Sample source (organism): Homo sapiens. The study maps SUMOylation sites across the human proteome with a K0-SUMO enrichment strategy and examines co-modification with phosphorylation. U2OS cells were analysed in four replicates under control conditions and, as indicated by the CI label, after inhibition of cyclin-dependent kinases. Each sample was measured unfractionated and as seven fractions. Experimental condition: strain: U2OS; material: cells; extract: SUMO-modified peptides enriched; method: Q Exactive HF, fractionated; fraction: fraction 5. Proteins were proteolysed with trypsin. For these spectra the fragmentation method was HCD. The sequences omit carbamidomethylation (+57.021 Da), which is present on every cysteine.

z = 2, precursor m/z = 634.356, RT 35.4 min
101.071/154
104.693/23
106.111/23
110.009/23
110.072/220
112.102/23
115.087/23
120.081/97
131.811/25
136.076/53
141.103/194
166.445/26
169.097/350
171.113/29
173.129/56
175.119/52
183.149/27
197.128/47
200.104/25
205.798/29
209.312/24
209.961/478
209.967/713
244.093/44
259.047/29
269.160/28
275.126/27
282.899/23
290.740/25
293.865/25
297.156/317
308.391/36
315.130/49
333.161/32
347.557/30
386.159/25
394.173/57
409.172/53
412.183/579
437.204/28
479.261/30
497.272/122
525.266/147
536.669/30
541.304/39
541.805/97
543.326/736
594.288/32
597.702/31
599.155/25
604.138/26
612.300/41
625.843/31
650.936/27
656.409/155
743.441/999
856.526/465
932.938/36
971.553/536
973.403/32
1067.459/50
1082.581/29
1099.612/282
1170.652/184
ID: PAQDISLPLSAR, probability 0.99
Bond coverage: 8 of 11
Protein match: Angiomotin (AMOT, Q4VCS5)
Position in protein: 292-303
Precursor neutral mass: 1266.697 Da
Residues whose order the peaks leave open: P8-A11
Assigned peaks: y1 +R 175.119, y5 543.326, y6 +L 656.409, y7 +S 743.441, y8 +I 856.526, y9 +D 971.553, y10 +Q 1099.612, y11 +A 1170.652, b2 +PA 169.097, b3 +Q 297.156, b4 +D 412.183, b5 +I 525.266, b6 +S 612.300, y10-17 1082.581, y10-18(2+) 541.304, b4-18 394.173, b6-18 594.288, a2 141.103, a3 269.160, a5 497.272, p-17(2+) 625.843, AQ internal 200.104, QD internal 244.093, AQD internal 315.130, immonium Q 101.071